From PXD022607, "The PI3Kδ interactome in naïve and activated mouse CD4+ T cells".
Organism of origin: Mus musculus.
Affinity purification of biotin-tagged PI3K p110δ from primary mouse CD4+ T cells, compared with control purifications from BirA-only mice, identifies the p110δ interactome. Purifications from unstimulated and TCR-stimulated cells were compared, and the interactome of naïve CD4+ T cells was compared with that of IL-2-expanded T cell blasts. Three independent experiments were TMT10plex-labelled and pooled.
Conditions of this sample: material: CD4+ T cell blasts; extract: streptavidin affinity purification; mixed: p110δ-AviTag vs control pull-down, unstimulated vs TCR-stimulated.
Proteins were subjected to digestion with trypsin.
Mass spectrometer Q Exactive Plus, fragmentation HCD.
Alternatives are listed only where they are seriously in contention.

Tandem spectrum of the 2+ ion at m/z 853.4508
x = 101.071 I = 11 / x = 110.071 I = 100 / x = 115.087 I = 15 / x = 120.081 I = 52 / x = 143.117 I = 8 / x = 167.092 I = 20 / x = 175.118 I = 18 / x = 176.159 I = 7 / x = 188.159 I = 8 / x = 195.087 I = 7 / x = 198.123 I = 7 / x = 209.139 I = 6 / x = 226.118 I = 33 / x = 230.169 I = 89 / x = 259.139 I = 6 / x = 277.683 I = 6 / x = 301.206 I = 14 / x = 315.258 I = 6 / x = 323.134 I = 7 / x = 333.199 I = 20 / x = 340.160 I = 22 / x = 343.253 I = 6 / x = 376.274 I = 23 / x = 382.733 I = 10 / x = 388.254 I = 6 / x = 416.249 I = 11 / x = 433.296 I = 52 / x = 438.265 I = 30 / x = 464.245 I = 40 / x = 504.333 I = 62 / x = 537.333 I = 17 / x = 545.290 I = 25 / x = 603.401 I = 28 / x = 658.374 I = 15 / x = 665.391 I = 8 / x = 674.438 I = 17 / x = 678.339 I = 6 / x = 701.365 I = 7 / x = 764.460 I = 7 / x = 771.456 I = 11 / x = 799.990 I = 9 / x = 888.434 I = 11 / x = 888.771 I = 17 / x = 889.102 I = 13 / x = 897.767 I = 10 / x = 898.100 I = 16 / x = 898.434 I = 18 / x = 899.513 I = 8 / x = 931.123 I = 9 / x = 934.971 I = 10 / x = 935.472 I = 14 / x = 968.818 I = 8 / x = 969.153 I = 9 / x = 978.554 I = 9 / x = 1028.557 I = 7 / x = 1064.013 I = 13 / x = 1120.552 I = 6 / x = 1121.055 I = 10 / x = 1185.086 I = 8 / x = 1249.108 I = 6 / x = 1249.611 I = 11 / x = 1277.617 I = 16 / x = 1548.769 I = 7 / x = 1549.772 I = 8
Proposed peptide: [TMT6plex]-WELLQQ[Deamidated]VDTSTR
P(correct): 85%
Next best: none of these - 15%
Mass error: -0.9 ppm
Bond coverage: 8 of 11
Protein match: Keratin, type II cytoskeletal 1 (KRT1, P04264)
Taxon: Homo sapiens
Precursor neutral mass: 1704.887 Da
Ion assignments:
intact tag 230.17
y4 464.25
b2 545.29
y1 175.12
b3 658.37
b4 771.46
b1 416.25
imm. Q 101.07
b5 899.51
b6 1028.56
a1 388.25
y6 678.34
y2-17 259.14